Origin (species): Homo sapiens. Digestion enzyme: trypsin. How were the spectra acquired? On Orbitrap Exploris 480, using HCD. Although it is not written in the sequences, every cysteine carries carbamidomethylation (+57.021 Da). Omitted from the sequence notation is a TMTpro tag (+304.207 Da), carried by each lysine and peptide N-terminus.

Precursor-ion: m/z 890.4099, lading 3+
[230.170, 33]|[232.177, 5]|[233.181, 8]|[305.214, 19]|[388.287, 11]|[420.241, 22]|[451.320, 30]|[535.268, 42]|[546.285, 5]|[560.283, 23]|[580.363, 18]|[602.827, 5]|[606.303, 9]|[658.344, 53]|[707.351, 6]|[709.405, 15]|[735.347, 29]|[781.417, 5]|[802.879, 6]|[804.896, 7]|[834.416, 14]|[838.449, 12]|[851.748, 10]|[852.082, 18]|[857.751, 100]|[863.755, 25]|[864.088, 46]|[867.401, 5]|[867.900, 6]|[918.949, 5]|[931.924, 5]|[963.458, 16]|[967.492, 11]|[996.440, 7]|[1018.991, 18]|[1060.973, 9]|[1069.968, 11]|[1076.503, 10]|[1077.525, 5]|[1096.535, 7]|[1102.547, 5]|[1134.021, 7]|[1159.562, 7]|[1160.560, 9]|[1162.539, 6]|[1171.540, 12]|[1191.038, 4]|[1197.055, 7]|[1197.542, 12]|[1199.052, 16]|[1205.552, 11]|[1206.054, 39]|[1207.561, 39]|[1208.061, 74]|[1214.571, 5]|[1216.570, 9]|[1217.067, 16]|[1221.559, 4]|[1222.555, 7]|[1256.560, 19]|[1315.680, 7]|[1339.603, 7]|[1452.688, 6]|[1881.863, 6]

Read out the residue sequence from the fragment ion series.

Precursor: m/z 890.4099; charge: 3+; neutral mass: 2668.208 Da.

y-ion ladder, read starting at the C-terminus, from H2O plus a proton (19.018):
y1 451.320: +432.302 = K(+304.21)
y2 580.363: +129.043 = E
y3 709.405: +129.042 = E
y4 838.449: +129.044 = E
y5 967.492: +129.043 = E
y6 1096.535: +129.043 = E
y7 1256.560: +160.025 = C(+57.02)
Delta (MH+ - last y): 1412.66 = a gap (residues unknown)

b-ion series, N-terminus onward, starting at 1.007 (a proton):
b1 420.241: +419.234 = D with the terminal +304.21
b2 535.268: +115.027 = D
b3 606.303: +71.035 = A
b4 735.347: +129.044 = E
b5 834.416: +99.069 = V
b6 963.458: +129.042 = E

Given the precursor mass, the b ion at 963.458 and the y ion at 1256.560 break bonds that are 450.20 apart: a gap (residues unknown)

Putting the steps together: DDAEVE<450.20>CEEEEEK. This is not a full sequence.

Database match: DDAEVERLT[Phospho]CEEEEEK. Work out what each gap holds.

RLT[Phospho] accounts for the 450.20 gap (calc. 450.199).
Peptide mass: 2668.207 Da (calculated).

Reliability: 99%
Peak labels: 451.320 y1, 580.363 y2, 709.405 y3, 838.449 y4, 967.492 y5, 1096.535 y6, 1256.560 y7, 420.241 b1, 535.268 b2, 606.303 b3, 735.347 b4, 834.416 b5, 963.458 b6, 560.283 b7++, 1339.603 y8-H3PO4, 1452.688 y9-H3PO4, 804.896 y10-H3PO4++, 918.949 y12-H3PO4++, 1018.991 y14-H3PO4++, 1076.503 y15-H3PO4++, 1315.680 b9-H3PO4, 658.344 b9-H3PO4++, 802.879 b11-H3PO4++, 867.401 b12-H3PO4++, 931.924 b13-H3PO4++, 996.440 b14-H3PO4++, 1060.973 b15-H3PO4++, 707.351 a4, 857.751 precursor-H3PO4+++, 305.214 tag ion, 867.900 b12-H3PO4++ 13C